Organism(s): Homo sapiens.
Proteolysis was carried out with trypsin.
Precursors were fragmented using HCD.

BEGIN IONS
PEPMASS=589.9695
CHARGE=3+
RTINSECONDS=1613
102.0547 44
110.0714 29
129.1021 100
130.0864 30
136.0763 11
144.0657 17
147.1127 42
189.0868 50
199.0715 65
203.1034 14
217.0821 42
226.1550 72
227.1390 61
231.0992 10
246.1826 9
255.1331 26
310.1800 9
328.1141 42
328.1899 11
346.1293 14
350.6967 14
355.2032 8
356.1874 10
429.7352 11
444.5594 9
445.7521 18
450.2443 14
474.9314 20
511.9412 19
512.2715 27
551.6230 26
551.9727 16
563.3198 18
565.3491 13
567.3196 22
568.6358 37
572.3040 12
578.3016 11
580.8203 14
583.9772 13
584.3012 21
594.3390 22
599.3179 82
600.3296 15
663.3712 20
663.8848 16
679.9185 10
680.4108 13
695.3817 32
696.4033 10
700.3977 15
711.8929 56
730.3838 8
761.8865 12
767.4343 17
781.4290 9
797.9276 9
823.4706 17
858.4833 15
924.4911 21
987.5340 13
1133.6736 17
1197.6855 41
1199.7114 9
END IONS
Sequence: DTEPKPLEGTHLM(ox)GVK (0.99)
Monoisotopic mass: 1766.8873 Da
Mass error: -0.3 ppm
Matched intensity: 54%
Backbone bonds with an ion: 11 of 15
Protein: Ferroportin (SLC40A1, Q9NP59)
Annotation: 102.0547: immonium E | 110.0714: immonium H | 129.1021: y1-H2O | 130.0864: y1-NH3 | 147.1127: y1 | 189.0868: a2 | 199.0715: b2-H2O | 217.0821: b2 | 246.1826: y2 | 328.1141: b3-H2O | 346.1293: b3 | 350.6967: y6++ | 429.7352: y8++ | 450.2443: y4 | 474.9314: y13+++ | 563.3198: y5 | 567.3196: y11-CH4SO++ | 568.6358: p-CH4SO+++ | 583.9772: p-H2O+++ | 584.3012: p-NH3+++ | 599.3179: y11++ | 663.3712: y12++ | 700.3977: y6 | 711.8929: y13++ | 781.4290: b7